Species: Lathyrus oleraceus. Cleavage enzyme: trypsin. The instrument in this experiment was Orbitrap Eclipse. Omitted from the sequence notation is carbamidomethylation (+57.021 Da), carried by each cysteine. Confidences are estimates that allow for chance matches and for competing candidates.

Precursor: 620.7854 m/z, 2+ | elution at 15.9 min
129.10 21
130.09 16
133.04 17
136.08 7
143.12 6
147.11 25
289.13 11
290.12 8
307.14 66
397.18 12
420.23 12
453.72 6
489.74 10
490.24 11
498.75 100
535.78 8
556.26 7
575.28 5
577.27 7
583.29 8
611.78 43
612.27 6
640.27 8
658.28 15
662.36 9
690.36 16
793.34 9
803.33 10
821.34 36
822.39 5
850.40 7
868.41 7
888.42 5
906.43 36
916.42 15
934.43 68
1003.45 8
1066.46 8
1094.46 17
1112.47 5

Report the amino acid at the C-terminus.
K = lysine.

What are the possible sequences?
EDQREYLCK 99%

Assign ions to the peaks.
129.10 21 y1-18
130.09 16 y1-17
133.04 17 imm C(cam)
136.08 7 imm Y
143.12 6 ?
147.11 25 y1
289.13 11 y2-18
290.12 8 y2-17
307.14 66 y2
397.18 12 ?
420.23 12 y3
453.72 6 ?
489.74 10 y7-18^2
490.24 11 y7-17^2
498.75 100 y7^2
535.78 8 ?
556.26 7 y8^2
575.28 5 ?
577.27 7 internal QREY
583.29 8 y4
611.78 43 p-18^2
612.27 6 p-17^2
640.27 8 b5-18
658.28 15 b5
662.36 9 ?
690.36 16 ?
793.34 9 a6
803.33 10 b6-18
821.34 36 b6
822.39 5 ?
850.40 7 ?
868.41 7 ?
888.42 5 ?
906.43 36 a7
916.42 15 b7-18
934.43 68 b7
1003.45 8 ?
1066.46 8 a8
1094.46 17 b8
1112.47 5 ?

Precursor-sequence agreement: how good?
m/z (calc) = 620.7850; error = +0.7 ppm.

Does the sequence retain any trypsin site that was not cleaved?
Count: 1. Location: after R4.